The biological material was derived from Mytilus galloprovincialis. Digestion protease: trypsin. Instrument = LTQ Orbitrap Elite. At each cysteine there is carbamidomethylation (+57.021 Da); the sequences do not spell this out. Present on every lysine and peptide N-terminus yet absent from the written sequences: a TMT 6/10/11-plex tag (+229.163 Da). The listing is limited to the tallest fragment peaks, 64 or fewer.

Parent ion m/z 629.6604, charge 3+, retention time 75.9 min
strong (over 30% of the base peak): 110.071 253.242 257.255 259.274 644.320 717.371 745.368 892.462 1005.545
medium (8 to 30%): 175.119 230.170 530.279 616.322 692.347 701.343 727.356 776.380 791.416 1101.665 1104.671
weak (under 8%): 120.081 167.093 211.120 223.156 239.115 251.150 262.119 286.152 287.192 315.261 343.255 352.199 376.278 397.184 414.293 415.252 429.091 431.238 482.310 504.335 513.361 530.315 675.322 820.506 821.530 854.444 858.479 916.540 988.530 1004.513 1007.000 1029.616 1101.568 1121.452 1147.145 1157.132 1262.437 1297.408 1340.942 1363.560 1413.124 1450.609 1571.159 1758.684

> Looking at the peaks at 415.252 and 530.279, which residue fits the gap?
For a gap of 115.027, the match is aspartate (D), with residue mass 115.027.

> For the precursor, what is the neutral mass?
The calculation (m/z − 1.00728) × 3 returns 1885.959 Da.

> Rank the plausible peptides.
1) GQDNTHLTVNFQQR (secure, 99%)

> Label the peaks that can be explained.
H immonium at 110.071, y7 at 892.462, b5 at 745.368, y8 at 1005.545, b4 at 644.320, a5 at 717.371, y6 at 791.416, tag ion at 230.170, b3 at 530.279, y5 at 692.347, y1 at 175.119, b5-18 at 727.356, a4 at 616.322, F immonium at 120.081, y5-17 at 675.322, b2 at 415.252, internal-HL-28 at 223.156, internal-THL at 352.199, b1 at 287.192, internal-NF at 262.119, y8-17 at 988.530, y2-17 at 286.152, internal-TH-28 at 211.120, y3 at 431.238, internal-TH at 239.115, internal-HL at 251.150

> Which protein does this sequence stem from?
Band 7 domain-containing protein (MGAL_10B038988, A0A8B6CU95), residues 142 to 155.

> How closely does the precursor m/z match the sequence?
Theory gives m/z 629.6605; the error is then -0.2 ppm.

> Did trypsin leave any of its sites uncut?
Missed cleavages: none.

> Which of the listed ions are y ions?
y1, y3, y5, y6, y7 and y8.